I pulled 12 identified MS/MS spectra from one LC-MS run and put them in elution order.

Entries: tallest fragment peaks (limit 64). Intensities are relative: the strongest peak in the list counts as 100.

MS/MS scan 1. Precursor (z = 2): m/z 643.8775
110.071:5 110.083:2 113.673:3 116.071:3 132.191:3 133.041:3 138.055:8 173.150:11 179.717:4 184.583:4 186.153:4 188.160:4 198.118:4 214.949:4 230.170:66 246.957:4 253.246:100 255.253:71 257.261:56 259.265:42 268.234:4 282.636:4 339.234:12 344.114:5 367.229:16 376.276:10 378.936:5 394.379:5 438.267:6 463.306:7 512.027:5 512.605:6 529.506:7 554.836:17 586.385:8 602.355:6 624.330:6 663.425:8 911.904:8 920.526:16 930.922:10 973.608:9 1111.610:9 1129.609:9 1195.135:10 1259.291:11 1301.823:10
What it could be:
#1 (+229.16)-HAGESISK(+229.16) (90%)
Modified residues: a TMT 6/10/11-plex tag on the N-terminus and a TMT 6/10/11-plex tag on K8
Chemical formula: C50[13C]8H97N13[15N]2O17
Calculated mass: 1285.7396 Da
Precursor error: +0.7 ppm
Residues the ladder does not order: G3-E4, S5-I6
Assignments: Imm-H (110.071), whole tag (230.170), a1 (339.234), b1 (367.229), y1 (376.276), b2 (438.267), y2 (463.306), b4 (624.330), y4 (663.425), y7 (920.526)

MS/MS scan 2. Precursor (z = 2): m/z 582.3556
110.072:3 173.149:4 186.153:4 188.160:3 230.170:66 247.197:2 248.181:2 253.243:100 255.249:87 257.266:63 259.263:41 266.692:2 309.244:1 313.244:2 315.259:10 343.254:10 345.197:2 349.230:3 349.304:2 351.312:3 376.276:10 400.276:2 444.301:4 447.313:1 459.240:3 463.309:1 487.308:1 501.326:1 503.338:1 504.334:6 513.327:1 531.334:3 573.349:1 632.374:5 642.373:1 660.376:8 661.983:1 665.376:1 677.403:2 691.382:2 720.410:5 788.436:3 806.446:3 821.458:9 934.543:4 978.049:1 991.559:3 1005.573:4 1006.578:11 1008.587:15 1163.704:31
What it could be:
#1 (+229.16)-ITESAGK(+229.16) (90%)
Modified residues: a TMT 6/10/11-plex tag on the N-terminus and a TMT 6/10/11-plex tag on K7
Chemical formula: C45[13C]8H92N10[15N]2O16
Calculated mass: 1162.6963 Da
Precursor error: +0.3 ppm
Residues the ladder does not order: A5-G6
Assignments: whole tag (230.170), a1 (315.259), b1 (343.254), y1 (376.276), b2 (444.301), y3-17 (487.308), y3 (504.334), b3 (573.349), b4 (660.376), y5 (720.410), b6 (788.436), y6 (821.458), parent (1163.704)

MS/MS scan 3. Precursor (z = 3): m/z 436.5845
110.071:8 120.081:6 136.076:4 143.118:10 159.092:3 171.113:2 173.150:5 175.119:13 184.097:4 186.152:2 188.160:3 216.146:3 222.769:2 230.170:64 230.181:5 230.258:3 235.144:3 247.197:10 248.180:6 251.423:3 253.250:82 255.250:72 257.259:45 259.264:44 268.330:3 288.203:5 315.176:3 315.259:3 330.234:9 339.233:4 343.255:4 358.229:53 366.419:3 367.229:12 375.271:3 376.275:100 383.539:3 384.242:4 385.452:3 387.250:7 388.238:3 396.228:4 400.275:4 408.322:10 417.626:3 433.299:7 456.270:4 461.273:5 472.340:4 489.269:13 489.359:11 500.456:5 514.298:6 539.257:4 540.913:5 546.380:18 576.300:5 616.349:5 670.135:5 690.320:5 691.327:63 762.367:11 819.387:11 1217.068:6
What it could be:
#1 (+229.16)-QMSDAGIK(+229.16) (99%)
Modified residues: a TMT 6/10/11-plex tag on the N-terminus and a TMT 6/10/11-plex tag on K8
Chemical formula: C50[13C]8H100N12[15N]2O17S
Calculated mass: 1306.7321 Da
Precursor error: -0.3 ppm
Residues the ladder does not order: none
Assignments: whole tag (230.170), a1 (330.234), b1 (358.229), y1 (376.275), a2 (461.273), b2 (489.269), y2 (489.359), y3 (546.380), b3 (576.300), b4 (691.327), b5 (762.367), b6 (819.387)

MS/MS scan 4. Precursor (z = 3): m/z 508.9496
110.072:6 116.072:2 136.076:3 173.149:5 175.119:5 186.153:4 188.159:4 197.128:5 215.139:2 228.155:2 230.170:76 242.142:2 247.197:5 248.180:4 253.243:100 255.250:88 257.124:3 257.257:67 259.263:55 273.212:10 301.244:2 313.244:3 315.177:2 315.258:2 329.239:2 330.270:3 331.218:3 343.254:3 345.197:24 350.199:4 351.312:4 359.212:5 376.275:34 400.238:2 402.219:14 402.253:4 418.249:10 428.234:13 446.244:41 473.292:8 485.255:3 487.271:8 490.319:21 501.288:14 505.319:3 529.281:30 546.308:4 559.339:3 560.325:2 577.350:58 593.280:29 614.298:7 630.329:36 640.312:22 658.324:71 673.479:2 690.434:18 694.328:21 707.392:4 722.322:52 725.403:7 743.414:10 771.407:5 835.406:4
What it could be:
#1 (+229.16)-DTM(+15.99)EIISNK(+229.16) (99%)
Modified residues: a TMT 6/10/11-plex tag on the N-terminus, oxidation on M3 and a TMT 6/10/11-plex tag on K9
Chemical formula: C59[13C]8H115N13[15N]2O22S
Calculated mass: 1523.8271 Da
Precursor error: -0.1 ppm
Residues the ladder does not order: none
Assignments: whole tag (230.170), b1 (345.197), y1 (376.275), a2 (418.249), b2-18 (428.234), b2 (446.244), y2-17 (473.292), y2 (490.319), b3-64 (529.281), y3-18 (559.339), y3-17 (560.325), y3 (577.350), b3 (593.280), b4-64 (658.324), y4 (690.434), a4 (694.328), b4 (722.322), b5-64 (771.407), b5 (835.406)

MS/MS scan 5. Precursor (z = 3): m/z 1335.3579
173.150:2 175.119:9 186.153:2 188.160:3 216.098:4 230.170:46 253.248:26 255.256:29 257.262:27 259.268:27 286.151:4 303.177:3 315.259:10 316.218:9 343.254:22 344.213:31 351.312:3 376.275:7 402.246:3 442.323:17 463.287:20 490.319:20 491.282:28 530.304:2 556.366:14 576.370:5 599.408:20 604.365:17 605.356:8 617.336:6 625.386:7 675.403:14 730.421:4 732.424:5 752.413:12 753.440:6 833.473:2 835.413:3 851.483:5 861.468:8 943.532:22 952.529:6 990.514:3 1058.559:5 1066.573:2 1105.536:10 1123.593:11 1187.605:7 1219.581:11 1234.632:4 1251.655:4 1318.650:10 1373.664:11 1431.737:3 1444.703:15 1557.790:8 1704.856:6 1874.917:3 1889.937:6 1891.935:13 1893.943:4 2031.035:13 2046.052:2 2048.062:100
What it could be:
#1 (+229.16)-NFLAGEEDNVISQIQK(+229.16)PVEDLTFPGSAQEVDR (90%)
Modified residues: a TMT 6/10/11-plex tag on the N-terminus and a TMT 6/10/11-plex tag on K16
Chemical formula: C170[13C]8H281N43[15N]2O59
Calculated mass: 4003.0580 Da
Precursor error: -1.5 ppm
Residues the ladder does not order: S12-D31
Assignments: y1 (175.119), GSA internal (216.098), whole tag (230.170), a1 (316.218), b1 (344.213), a2 (463.287), b2 (491.282), a3 (576.370), IQK(+229.16) internal (599.408), b3 (604.365), b4 (675.403), b5 (732.424), a6 (833.473), b6 (861.468), b7 (990.514), b8 (1105.536), b9 (1219.581), b10 (1318.650), b11 (1431.737)

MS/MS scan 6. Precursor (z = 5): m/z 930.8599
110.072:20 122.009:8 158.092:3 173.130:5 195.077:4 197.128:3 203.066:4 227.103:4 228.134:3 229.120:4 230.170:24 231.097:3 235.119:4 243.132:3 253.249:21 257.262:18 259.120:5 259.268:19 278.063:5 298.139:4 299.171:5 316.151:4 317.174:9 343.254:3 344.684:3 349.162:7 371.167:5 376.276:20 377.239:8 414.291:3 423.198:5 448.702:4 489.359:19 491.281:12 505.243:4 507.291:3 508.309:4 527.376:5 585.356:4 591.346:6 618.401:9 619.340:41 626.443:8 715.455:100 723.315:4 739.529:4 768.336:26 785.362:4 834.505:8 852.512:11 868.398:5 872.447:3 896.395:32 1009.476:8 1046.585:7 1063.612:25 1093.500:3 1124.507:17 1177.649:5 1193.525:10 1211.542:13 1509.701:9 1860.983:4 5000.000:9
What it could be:
#1 [+229.1629]-FNQC[+45.9877]QLDTINALEPDHRVESEAGLTETWNPNHPELK[+229.1629] (90%)
Assignments: Imm-H (110.072), EP internal (227.103), IN internal (228.134), LD internal (229.120), whole tag (230.170), TE internal (231.097), HP internal (235.119), LE internal (243.132), QC[+45.9877] internal (278.063), VES-18 internal (298.139), INA internal (299.171), VES internal (316.151), PNH internal (349.162), y1 (376.276), b1 (377.239), y2 (489.359), b2 (491.281), a3 (591.346), y3 (618.401), b3 (619.340), y4 (715.455), b4 (768.336), y5-18 (834.505), y5 (852.512), a5 (868.398), b5 (896.395), b6 (1009.476), y7-17 (1046.585), y7 (1063.612), b7 (1124.507), y8 (1177.649)

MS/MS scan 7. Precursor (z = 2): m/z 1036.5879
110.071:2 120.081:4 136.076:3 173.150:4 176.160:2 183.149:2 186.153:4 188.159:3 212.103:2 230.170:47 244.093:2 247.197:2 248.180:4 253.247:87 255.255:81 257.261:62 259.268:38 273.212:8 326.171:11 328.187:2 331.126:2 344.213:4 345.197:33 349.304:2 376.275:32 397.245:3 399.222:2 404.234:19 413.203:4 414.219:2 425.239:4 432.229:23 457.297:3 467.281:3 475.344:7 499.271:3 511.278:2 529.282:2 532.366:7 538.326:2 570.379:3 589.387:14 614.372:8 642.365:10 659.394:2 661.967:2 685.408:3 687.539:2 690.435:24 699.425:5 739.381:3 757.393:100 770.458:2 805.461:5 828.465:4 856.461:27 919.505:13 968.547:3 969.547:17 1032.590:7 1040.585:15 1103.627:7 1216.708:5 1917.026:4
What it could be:
#1 (+229.16)-DSPLDVIAINDTGGVK(+229.16) (99%)
Modified residues: a TMT 6/10/11-plex tag on the N-terminus and a TMT 6/10/11-plex tag on K16
Chemical formula: C85[13C]8H156N20[15N]2O30
Calculated mass: 2071.1567 Da
Precursor error: +2.2 ppm
Residues the ladder does not order: none
Assignments: whole tag (230.170), PLD internal (326.171), LDV internal (328.187), NDT internal (331.126), b1 (345.197), y1 (376.275), DVIA internal (399.222), a2 (404.234), SPLD internal (413.203), b2-18 (414.219), PLDV internal (425.239), b2 (432.229), y2 (475.344), b3 (529.282), y3 (532.366), PLDVI internal (538.326), y4 (589.387), a4 (614.372), b4 (642.365), y5 (690.435), b5-18 (739.381), b5 (757.393), y6 (805.461), a6 (828.465), b6 (856.461), y7 (919.505), b7 (969.547), y8 (1032.590), b8 (1040.585), y9 (1103.627), y10 (1216.708)

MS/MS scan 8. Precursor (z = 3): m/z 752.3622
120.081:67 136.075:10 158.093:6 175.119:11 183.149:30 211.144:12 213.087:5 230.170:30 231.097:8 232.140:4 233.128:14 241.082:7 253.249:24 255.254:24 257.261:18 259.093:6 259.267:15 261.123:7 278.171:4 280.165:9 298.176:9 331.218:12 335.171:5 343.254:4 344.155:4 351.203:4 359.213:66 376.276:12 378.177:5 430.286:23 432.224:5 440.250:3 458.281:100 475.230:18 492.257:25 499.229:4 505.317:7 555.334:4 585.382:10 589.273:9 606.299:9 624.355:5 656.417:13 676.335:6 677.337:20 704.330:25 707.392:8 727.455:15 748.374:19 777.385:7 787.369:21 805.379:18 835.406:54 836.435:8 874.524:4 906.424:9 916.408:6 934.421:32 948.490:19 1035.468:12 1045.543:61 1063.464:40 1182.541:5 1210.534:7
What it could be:
#1 [+229.1629]-EVPC[+45.9877]TEEFPLSAANPYGR (90%)
Assignments: Imm-F (120.081), Imm-Y (136.075), y1-17 (158.093), y1 (175.119), PL-28 internal (183.149), PL internal (211.144), TE-18 internal (213.087), whole tag (230.170), TE internal (231.097), y2 (232.140), PY-28 internal (233.128), EE-18 internal (241.082), EE internal (259.093), PY internal (261.123), PLS-18 internal (280.165), PLS internal (298.176), a1 (331.218), SAAN internal (344.155), b1 (359.213), y3-17 (378.177), a2 (430.286), PLSAA internal (440.250), b2 (458.281), y4-17 (475.230), y4 (492.257), b3 (555.334), y5-17 (589.273), y5 (606.299), a4 (676.335), y6 (677.337), b4 (704.330), y7 (748.374), a5 (777.385), b5-18 (787.369), b5 (805.379), y8 (835.406), a6 (906.424), b6-18 (916.408), b6 (934.421), y9 (948.490), a7 (1035.468), y10 (1045.543), b7 (1063.464), a8 (1182.541), b8 (1210.534)

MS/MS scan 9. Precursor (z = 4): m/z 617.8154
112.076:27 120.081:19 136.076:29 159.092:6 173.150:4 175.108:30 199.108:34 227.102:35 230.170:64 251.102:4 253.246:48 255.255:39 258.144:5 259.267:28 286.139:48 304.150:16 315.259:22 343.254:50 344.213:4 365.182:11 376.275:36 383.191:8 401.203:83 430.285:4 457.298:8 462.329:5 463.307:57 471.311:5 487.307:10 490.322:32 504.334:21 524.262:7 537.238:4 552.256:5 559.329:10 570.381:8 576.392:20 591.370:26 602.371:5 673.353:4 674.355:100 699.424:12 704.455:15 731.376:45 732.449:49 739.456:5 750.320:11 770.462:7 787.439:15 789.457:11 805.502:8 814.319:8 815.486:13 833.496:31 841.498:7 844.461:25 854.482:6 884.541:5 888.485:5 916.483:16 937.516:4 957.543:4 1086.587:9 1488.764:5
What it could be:
#1 (+229.16)-ISEDIEPPNGWM(+15.99)DYLSK(+229.16) (98%)
Modified residues: a TMT 6/10/11-plex tag on the N-terminus, oxidation on M12 and a TMT 6/10/11-plex tag on K17
Chemical formula: C105[13C]8H172N22[15N]2O35S
Calculated mass: 2467.2347 Da
Precursor error: -0.9 ppm
Residues the ladder does not order: P7-M12
Assignments: Imm-Y (136.076), Imm-W (159.092), whole tag (230.170), a1 (315.259), b1 (343.254), y1 (376.275), b2 (430.285), y2 (463.307), PPNGW internal (552.256), b3 (559.329), y3 (576.392), b4 (674.355), y4 (739.456), b5 (787.439), y5 (854.482), a6 (888.485), b6 (916.483), y6-64 (937.516), y11-64 (1488.764)

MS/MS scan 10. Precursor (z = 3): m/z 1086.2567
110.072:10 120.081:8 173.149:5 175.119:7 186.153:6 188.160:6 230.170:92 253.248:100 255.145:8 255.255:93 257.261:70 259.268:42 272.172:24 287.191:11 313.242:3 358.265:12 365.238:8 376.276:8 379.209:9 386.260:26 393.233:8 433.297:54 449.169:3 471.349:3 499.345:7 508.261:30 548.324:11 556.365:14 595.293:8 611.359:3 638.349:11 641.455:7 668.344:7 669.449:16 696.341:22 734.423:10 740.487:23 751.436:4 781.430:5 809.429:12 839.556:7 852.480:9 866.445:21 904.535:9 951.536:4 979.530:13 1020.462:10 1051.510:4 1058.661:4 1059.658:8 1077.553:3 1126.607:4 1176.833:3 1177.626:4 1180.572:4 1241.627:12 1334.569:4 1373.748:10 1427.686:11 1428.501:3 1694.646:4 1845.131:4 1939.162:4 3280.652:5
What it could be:
#1 (+229.16)-YDSTLGIFDADVK(+229.16)PVGTDGISVDGK(+229.16) (99%)
Modified residues: a TMT 6/10/11-plex tag on the N-terminus, a TMT 6/10/11-plex tag on K13 and a TMT 6/10/11-plex tag on K25
Chemical formula: C137[13C]12H237N30[15N]3O47
Calculated mass: 3255.7483 Da
Precursor error: -0.0 ppm
Residues the ladder does not order: A10-D11, V12-K13, P14-V15, G16-D18, G19-I20, S21-V22
Assignments: Imm-F (120.081), whole tag (230.170), y1-18 (358.265), a1 (365.238), y1 (376.276), b1 (393.233), y2 (433.297), FDAD internal (449.169), b2 (508.261), y3 (548.324), b3 (595.293), a4 (668.344), b4 (696.341), y5 (734.423), a5 (781.430), b5 (809.429), b6 (866.445), y7 (904.535), a7 (951.536), b7 (979.530), b8 (1126.607), y10 (1177.626), b9 (1241.627), y12 (1373.748), b11 (1427.686)

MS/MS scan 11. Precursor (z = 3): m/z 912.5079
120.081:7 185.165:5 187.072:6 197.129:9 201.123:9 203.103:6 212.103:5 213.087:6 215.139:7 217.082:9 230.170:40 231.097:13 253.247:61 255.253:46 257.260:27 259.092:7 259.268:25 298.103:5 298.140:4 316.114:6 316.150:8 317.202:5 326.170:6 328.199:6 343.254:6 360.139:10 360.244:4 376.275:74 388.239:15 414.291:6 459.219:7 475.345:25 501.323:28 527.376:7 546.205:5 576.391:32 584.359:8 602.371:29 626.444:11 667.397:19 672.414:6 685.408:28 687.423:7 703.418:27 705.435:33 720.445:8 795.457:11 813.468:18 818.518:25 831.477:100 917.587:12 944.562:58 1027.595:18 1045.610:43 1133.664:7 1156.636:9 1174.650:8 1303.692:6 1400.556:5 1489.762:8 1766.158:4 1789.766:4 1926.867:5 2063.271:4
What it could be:
#1 (+229.16)-SALTTQITEEADISEVIETVK(+229.16) (99%)
Modified residues: a TMT 6/10/11-plex tag on the N-terminus and a TMT 6/10/11-plex tag on K21
Chemical formula: C113[13C]8H205N25[15N]2O43
Calculated mass: 2734.4894 Da
Precursor error: +4.6 ppm
Residues the ladder does not order: A11-D12, S14-E15
Assignments: AD internal (187.072), LT-18 internal (197.129), IS internal (201.123), TT internal (203.103), TE-18 internal (213.087), LT internal (215.139), SE internal (217.082), whole tag (230.170), TE internal (231.097), EE internal (259.092), EAD-18 internal (298.103), DIS-18 internal (298.140), EAD internal (316.114), DIS internal (316.150), b1 (317.202), TEE internal (360.139), a2 (360.244), y1 (376.275), b2 (388.239), y2 (475.345), b3 (501.323), y3 (576.391), b4-18 (584.359), b4 (602.371), b5-18 (685.408), y4-18 (687.423), b5 (703.418), y4 (705.435), b6-18 (813.468), y5 (818.518), b6 (831.477), y6 (917.587), b7 (944.562), b8-18 (1027.595), b8 (1045.610), y8 (1133.664), b9-18 (1156.636), b9 (1174.650), b10 (1303.692), b12 (1489.762)

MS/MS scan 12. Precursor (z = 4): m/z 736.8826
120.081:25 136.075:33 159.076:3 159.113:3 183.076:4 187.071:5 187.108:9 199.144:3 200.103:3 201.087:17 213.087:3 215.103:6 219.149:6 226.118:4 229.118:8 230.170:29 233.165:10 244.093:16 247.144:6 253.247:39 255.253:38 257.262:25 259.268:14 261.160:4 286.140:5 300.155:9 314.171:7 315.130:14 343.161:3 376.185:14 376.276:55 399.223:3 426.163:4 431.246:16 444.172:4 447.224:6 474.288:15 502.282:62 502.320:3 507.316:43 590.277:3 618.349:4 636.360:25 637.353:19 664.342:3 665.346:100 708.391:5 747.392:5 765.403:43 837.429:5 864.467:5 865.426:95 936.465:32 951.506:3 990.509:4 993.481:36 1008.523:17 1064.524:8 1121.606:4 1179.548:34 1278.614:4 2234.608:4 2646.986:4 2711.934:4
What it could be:
#1 (+229.16)-SNAYAEAGADVVFIDALGSVEEMK(+229.16) (99%)
Modified residues: a TMT 6/10/11-plex tag on the N-terminus and a TMT 6/10/11-plex tag on K24
Chemical formula: C124[13C]8H208N28[15N]2O43S
Calculated mass: 2943.4941 Da
Precursor error: +2.4 ppm
Residues the ladder does not order: S1-N2, A5-E6, V12-A16
Assignments: Imm-F (120.081), Imm-Y (136.075), AD-28 internal (159.076), SV-28 internal (159.113), AE-18 internal (183.076), AD internal (187.071), SV internal (187.108), VV internal (199.144), AGA internal (200.103), AE internal (201.087), DV internal (215.103), VF-28 internal (219.149), ID internal (229.118), whole tag (230.170), FI-28 internal (233.165), GAD internal (244.093), VF internal (247.144), FI internal (261.160), ADV internal (286.140), IDA internal (300.155), DVV internal (314.171), AGAD internal (315.130), GADV internal (343.161), FID internal (376.185), y1 (376.276), b2 (431.246), FIDA internal (447.224), a3 (474.288), b3 (502.282), y2 (507.316), y3-18 (618.349), y3 (636.360), a4 (637.353), b4 (665.346), y4-18 (747.392), y4 (765.403), a6 (837.429), y5 (864.467), b6 (865.426), b7 (936.465), y6 (951.506), y7-18 (990.509), b8 (993.481), y7 (1008.523), b9 (1064.524), y8 (1121.606), b10 (1179.548), b11 (1278.614)

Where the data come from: Species: Lathyrus oleraceus subsp. oleraceus. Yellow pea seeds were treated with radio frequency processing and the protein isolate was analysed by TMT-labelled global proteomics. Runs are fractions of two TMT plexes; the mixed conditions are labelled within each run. Sample conditions: material: seed protein isolate. Cleavage enzyme: trypsin. Acquisition instrument: Q Exactive.